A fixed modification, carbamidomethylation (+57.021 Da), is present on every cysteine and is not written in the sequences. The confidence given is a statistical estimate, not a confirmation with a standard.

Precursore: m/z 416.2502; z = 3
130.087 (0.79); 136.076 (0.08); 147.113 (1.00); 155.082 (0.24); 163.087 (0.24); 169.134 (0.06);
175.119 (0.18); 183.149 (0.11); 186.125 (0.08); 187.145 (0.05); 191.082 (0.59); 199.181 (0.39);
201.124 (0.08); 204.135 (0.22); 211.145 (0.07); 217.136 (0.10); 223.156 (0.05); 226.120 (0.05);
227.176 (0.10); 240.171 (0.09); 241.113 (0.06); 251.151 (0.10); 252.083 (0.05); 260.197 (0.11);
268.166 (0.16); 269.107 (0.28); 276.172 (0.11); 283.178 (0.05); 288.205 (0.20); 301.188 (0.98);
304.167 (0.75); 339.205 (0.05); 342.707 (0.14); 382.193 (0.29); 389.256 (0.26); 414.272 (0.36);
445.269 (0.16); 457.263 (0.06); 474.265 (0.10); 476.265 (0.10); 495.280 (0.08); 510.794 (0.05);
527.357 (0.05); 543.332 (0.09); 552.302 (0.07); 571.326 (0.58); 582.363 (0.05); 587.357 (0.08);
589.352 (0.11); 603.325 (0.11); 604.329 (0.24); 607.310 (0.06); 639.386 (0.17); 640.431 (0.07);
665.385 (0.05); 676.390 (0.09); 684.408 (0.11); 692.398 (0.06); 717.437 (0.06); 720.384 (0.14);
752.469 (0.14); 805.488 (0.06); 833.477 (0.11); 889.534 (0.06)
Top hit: IIMHLGPALPGK (prob. 99%)
Calculated monoisotopic mass: 1245.7267 Da
Precursor mass error: +1.6 ppm
Matched intensity: 54%
From protein: Vacuolar protein-sorting-associated protein 36 (101747178, A0A8R1WKQ9)
Protein positions: 88-99
Species: Bombyx mori
Order taken from the database: P7-A8
Peak annotations:
130.087 (0.79) y1-NH3+; 136.076 (0.08) unassigned; 147.113 (1.00) y1+; 155.082 (0.24) int. GP; 163.087 (0.24) unassigned; 169.134 (0.06) unassigned;
175.119 (0.18) unassigned; 183.149 (0.11) int. LP-CO; 186.125 (0.08) y2-H2O+; 187.145 (0.05) unassigned; 191.082 (0.59) unassigned; 199.181 (0.39) a2+;
201.124 (0.08) unassigned; 204.135 (0.22) y2+; 211.145 (0.07) int. LP; 217.136 (0.10) unassigned; 223.156 (0.05) int. HL-CO; 226.120 (0.05) int. GPA;
227.176 (0.10) b2+; 240.171 (0.09) unassigned; 241.113 (0.06) int. MH-CO; 251.151 (0.10) int. HL; 252.083 (0.05) unassigned; 260.197 (0.11) unassigned;
268.166 (0.16) int. LGP; 269.107 (0.28) int. MH; 276.172 (0.11) unassigned; 283.178 (0.05) y3-H2O+; 288.205 (0.20) unassigned; 301.188 (0.98) y3+;
304.167 (0.75) unassigned; 339.205 (0.05) int. LGPA; 342.707 (0.14) unassigned; 382.193 (0.29) int. IMH; 389.256 (0.26) unassigned; 414.272 (0.36) y4+;
445.269 (0.16) y9++; 457.263 (0.06) unassigned; 474.265 (0.10) unassigned; 476.265 (0.10) unassigned; 495.280 (0.08) b4+; 510.794 (0.05) y10++;
527.357 (0.05) unassigned; 543.332 (0.09) unassigned; 552.302 (0.07) unassigned; 571.326 (0.58) unassigned; 582.363 (0.05) y6+; 587.357 (0.08) unassigned;
589.352 (0.11) unassigned; 603.325 (0.11) unassigned; 604.329 (0.24) unassigned; 607.310 (0.06) unassigned; 639.386 (0.17) y7+; 640.431 (0.07) unassigned;
665.385 (0.05) b6+; 676.390 (0.09) unassigned; 684.408 (0.11) unassigned; 692.398 (0.06) unassigned; 717.437 (0.06) unassigned; 720.384 (0.14) unassigned;
752.469 (0.14) y8+; 805.488 (0.06) unassigned; 833.477 (0.11) b8+; 889.534 (0.06) y9+

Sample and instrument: Species of origin: Bombyx mori. Recorded for this sample: material: whole animal; time: pupa, day 3 post-pupation; stage: pupa. enzyme=trypsin. The measurements used Orbitrap Exploris 480 as the mass spectrometer and HCD for fragmentation.